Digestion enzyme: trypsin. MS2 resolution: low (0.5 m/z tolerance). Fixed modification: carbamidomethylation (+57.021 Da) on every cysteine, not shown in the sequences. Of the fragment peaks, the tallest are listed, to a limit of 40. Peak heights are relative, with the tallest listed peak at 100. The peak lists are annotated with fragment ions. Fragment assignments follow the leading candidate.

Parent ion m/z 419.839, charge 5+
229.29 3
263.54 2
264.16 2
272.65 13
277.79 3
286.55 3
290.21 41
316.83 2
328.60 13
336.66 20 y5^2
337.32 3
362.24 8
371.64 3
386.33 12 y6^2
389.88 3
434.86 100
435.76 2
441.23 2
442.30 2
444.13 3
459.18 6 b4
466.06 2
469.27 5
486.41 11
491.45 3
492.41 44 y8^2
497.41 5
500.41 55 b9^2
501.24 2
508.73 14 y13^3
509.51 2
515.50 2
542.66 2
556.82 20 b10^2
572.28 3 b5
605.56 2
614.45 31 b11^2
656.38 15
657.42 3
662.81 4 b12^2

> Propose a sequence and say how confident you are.
GHYTIGKEIIDPVLDRIR (confidence 99%)